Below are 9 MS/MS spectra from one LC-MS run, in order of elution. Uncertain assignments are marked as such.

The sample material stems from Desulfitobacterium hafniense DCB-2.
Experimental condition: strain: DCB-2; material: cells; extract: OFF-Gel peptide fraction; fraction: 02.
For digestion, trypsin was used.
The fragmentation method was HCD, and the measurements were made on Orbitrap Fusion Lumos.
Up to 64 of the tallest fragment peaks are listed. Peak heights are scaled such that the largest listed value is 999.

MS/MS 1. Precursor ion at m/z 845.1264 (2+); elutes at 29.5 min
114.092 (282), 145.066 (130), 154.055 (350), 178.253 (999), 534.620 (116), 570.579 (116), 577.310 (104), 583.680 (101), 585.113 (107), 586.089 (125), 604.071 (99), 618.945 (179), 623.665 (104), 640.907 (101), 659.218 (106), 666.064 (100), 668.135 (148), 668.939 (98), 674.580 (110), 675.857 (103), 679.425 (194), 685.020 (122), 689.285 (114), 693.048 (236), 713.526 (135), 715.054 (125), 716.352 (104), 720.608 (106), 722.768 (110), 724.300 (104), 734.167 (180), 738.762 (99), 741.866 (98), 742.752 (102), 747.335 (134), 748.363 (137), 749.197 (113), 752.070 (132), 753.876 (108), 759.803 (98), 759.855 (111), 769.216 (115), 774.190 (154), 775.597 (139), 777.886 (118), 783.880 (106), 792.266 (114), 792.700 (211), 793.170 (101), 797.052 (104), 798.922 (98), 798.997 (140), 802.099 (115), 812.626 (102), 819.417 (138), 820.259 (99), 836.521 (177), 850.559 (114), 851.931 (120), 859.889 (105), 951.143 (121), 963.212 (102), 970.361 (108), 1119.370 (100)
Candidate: no reliable match

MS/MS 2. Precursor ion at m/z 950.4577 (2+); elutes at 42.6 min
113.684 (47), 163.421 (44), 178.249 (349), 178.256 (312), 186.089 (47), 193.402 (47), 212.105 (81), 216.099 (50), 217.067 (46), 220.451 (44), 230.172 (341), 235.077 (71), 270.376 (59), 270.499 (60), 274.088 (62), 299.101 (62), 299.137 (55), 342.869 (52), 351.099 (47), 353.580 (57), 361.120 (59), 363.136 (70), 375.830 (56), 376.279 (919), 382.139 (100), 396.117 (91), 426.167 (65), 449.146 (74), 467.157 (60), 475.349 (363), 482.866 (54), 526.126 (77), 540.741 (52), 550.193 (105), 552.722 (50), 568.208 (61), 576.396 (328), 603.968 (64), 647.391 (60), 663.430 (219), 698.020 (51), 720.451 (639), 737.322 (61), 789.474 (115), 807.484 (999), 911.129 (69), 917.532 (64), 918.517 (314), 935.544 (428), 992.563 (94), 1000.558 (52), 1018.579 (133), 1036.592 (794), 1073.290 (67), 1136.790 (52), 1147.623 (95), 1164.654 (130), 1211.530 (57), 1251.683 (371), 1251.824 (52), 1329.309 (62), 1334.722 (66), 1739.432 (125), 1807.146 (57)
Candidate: unassigned

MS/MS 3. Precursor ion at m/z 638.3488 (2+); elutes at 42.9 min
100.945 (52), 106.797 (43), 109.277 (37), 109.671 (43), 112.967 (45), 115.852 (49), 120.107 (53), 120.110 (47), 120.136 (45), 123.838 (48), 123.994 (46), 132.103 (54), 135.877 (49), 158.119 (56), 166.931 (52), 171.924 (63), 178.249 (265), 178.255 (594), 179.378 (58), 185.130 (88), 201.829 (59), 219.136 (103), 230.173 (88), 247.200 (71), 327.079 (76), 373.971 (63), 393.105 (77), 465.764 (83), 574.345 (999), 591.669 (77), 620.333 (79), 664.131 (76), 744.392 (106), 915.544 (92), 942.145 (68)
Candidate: not identified

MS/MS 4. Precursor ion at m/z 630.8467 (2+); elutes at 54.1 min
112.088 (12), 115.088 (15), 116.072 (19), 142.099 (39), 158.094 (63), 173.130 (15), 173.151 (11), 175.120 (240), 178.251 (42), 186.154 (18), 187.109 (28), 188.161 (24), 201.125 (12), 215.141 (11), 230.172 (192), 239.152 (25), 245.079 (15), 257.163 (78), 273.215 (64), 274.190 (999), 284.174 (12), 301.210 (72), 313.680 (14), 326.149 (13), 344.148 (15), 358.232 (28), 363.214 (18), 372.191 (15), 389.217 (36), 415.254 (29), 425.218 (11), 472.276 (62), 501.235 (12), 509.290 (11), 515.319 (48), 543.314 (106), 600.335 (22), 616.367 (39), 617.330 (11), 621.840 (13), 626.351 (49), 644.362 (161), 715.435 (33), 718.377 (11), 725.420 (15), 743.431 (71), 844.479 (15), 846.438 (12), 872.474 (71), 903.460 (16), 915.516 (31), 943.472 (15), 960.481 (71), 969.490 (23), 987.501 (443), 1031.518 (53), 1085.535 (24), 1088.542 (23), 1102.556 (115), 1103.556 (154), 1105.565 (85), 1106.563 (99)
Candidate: (tmt)-EVREEDVR (prob. 60%)
Peak labels:
| m/z | ion |
|---|---|
| 112.088 | immonium R-NH3 |
| 158.094 | y1-NH3+ |
| 175.120 | y1+ |
| 230.172 | tag ion |
| 245.079 | int ED |
| 257.163 | y2-NH3+ |
| 274.190 | y2+ |
| 344.148 | int EDV |
| 363.214 | b4-H2O++ |
| 372.191 | y3-NH3+ |
| 389.217 | y3+ |
| 501.235 | y4-NH3+ |
| 621.840 | parent-H2O++ |
| 715.435 | a4+ |
| 725.420 | b4-H2O+ |
| 743.431 | b4+ |
| 844.479 | a5+ |
| 872.474 | b5+ |
| 969.490 | b6-H2O+ |
| 987.501 | b6+ |

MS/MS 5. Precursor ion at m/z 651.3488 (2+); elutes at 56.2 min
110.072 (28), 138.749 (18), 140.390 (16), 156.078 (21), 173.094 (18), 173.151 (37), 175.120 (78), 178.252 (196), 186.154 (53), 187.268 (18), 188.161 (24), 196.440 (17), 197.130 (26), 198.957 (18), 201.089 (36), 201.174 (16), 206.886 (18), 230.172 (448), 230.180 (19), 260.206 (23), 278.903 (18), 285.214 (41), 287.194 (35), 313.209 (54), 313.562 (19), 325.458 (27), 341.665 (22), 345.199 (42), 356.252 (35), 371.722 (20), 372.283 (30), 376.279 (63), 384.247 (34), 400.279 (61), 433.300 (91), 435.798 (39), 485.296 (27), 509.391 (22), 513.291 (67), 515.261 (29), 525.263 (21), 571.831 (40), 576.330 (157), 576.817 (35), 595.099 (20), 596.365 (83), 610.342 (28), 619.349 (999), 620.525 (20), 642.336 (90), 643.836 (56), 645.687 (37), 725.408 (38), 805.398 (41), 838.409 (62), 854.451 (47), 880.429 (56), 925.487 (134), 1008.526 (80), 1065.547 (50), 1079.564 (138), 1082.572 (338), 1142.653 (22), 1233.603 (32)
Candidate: (tmt)-M(ox)AEEYGK(tmt) (prob. 90%)
PTMs: a TMT 6/10/11-plex tag on the N-terminus, oxidation on M1 and a TMT 6/10/11-plex tag on K7
Calculated mass: 1300.6739 Da
Bonds covered: 6 of 6
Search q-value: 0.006
Protein's organism: Desulfitobacterium hafniense
Peak labels:
| m/z | ion |
|---|---|
| 230.172 | tag ion |
| 376.279 | y1+ |
| 384.247 | b2-CH4SO+ |
| 433.300 | y2+ |
| 513.291 | b3-CH4SO+ |
| 596.365 | y3+ |
| 619.349 | parent-CH4SO++ |
| 642.336 | b4-CH4SO+ |
| 725.408 | y4+ |
| 805.398 | b5-CH4SO+ |
| 854.451 | y5+ |
| 925.487 | y6+ |

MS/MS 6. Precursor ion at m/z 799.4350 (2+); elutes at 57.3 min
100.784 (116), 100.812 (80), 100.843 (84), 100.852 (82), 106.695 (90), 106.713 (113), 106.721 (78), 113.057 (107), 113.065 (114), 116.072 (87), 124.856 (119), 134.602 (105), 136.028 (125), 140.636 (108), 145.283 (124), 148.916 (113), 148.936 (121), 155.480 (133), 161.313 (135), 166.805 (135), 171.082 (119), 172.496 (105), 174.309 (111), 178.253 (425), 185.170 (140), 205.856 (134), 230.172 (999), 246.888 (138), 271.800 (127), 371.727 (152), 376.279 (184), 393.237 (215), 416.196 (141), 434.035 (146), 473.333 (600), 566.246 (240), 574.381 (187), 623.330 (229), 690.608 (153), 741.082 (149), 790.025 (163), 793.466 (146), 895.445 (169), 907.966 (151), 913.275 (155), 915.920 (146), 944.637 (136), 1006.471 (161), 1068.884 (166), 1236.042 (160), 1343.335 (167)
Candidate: unassigned

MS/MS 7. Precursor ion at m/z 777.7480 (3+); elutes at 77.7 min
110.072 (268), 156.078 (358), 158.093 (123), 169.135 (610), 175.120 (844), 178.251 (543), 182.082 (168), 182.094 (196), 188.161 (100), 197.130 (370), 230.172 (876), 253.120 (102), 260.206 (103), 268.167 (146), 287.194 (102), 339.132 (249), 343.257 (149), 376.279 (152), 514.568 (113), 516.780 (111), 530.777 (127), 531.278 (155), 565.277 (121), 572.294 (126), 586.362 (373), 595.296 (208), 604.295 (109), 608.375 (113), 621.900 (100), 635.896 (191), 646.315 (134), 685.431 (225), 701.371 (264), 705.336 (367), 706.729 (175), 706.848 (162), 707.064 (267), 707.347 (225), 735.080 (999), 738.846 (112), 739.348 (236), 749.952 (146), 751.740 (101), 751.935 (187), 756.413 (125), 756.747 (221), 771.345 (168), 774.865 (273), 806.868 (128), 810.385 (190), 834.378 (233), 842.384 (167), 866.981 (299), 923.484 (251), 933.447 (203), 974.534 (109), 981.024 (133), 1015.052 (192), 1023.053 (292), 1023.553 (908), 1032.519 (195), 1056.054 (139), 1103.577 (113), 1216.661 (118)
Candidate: unassigned

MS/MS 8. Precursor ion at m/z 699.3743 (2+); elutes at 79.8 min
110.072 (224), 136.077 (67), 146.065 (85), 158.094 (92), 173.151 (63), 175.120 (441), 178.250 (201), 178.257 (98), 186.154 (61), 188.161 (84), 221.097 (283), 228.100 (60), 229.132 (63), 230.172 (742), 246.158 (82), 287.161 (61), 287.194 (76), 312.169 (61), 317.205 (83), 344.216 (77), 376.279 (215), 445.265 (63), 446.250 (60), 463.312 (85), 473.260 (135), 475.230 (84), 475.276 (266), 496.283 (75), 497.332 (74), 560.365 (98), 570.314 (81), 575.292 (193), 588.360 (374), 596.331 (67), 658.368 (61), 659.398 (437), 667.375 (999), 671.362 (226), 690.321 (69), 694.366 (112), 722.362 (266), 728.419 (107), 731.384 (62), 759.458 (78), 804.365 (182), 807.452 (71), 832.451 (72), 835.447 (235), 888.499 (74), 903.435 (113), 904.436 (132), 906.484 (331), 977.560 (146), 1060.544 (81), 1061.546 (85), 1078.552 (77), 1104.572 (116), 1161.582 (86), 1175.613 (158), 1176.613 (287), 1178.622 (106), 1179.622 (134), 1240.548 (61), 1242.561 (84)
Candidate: (tmt)-SEEFLAVM(ox)AR (prob. 98%)
PTMs: a TMT 6/10/11-plex tag on the N-terminus and oxidation on M8
Calculated mass: 1396.7223 Da
Bonds covered: 8 of 9
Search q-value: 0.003
Protein's organism: Desulfitobacterium hafniense
Peak labels:
| m/z | ion |
|---|---|
| 158.094 | y1-NH3+ |
| 175.120 | y1+ |
| 229.132 | y2-NH3+ |
| 230.172 | tag ion |
| 246.158 | y2+ |
| 317.205 | b1+ |
| 446.250 | b2+ |
| 575.292 | b3+ |
| 667.375 | parent-CH4SO++ |
| 694.366 | a4+ |
| 722.362 | b4+ |
| 759.458 | y7-CH4SO+ |
| 807.452 | a5+ |
| 835.447 | b5+ |
| 888.499 | y8-CH4SO+ |
| 906.484 | b6+ |

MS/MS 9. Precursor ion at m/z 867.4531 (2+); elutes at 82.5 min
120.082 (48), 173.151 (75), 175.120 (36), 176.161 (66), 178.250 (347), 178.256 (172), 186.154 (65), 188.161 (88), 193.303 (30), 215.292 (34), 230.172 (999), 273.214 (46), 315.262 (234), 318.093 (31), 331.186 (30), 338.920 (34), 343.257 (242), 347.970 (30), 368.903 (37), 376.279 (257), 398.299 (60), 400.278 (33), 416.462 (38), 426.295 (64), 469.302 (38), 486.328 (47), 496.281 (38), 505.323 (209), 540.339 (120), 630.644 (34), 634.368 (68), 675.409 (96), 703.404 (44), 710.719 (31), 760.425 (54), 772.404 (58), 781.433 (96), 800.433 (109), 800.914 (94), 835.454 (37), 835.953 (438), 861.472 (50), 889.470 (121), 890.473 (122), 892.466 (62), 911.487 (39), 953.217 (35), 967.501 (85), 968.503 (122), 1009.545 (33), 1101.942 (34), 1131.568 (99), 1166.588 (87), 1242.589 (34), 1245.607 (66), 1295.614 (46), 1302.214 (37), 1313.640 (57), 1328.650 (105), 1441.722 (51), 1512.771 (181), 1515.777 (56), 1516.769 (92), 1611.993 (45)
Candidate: (tmt)-LM(ox)NYGEFEEK(tmt) (prob. 85%)
PTMs: a TMT 6/10/11-plex tag on the N-terminus, oxidation on M2 and a TMT 6/10/11-plex tag on K10
Calculated mass: 1732.8748 Da
Bonds covered: 6 of 9
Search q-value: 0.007
Protein's organism: Desulfitobacterium hafniense
Peak labels:
| m/z | ion |
|---|---|
| 120.082 | immonium F |
| 230.172 | tag ion |
| 315.262 | a1+ |
| 343.257 | b1+ |
| 376.279 | y1+ |
| 426.295 | b2-CH4SO+ |
| 505.323 | y2+ |
| 540.339 | b3-CH4SO+ |
| 634.368 | y3+ |
| 703.404 | b4-CH4SO+ |
| 760.425 | b5-CH4SO+ |
| 781.433 | y4+ |
| 835.454 | parent-CH4SO++ |
| 889.470 | b6-CH4SO+ |
| 890.473 | b6-CH4SO+ isotope |
| 892.466 | y5-H2O+ |
| 967.501 | y6+ |